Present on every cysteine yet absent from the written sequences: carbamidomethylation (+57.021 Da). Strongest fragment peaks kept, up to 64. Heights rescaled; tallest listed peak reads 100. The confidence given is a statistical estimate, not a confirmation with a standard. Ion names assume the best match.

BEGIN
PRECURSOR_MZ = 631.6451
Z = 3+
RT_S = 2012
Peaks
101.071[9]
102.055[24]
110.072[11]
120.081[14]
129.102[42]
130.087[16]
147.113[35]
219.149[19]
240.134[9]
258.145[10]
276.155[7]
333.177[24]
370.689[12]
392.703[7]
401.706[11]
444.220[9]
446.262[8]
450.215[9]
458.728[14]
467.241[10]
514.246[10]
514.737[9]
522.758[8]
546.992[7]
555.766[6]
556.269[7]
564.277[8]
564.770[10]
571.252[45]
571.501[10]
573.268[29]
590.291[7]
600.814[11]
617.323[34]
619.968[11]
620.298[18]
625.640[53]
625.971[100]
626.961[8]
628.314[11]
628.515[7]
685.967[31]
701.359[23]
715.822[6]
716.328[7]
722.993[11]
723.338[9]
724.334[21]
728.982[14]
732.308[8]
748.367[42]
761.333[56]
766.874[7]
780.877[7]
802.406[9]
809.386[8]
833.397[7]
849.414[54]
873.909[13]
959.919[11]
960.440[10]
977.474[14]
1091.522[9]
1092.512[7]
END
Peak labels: parent-NH3+++ 625.971, y8 849.414, parent-H2O+++ 625.640, y7 748.367, y1-H2O 129.102, y1 147.113, y6 617.323, b5 573.268, immonium E 102.055, y3 333.177, b6 701.359, b13++ 724.334, y1-NH3 130.087, b8++ 458.728, y9 977.474, b16++ 873.909, b7++ 401.706, b9-NH3++ 514.246, y2-H2O 258.145, b10-NH3++ 564.770, y9-NH3 960.440, b4 444.220, b8-NH3++ 450.215, b7 802.406, y10 1091.522, immonium Q 101.071, b9++ 522.758, b10-H2O++ 564.277, b15++ 809.386, y4 446.262, b14++ 780.877, y2 276.155, b7-H2O++ 392.703, b13-NH3++ isotope 716.328, b13-NH3++ 715.822
Proposed sequence: GRTEEKTNQTMGNIGEK
Reliability: secure
PTMs: none | Bonds covered: 12 of 16 | Neutral mass: 1891.913 Da

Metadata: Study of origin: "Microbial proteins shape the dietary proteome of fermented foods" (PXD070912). Sample conditions: material: tempeh; extract: SDS lysate, S-Trap tryptic peptides. Enzyme: trypsin. Acquisition details: instrument Orbitrap Exploris 480, fragmentation HCD.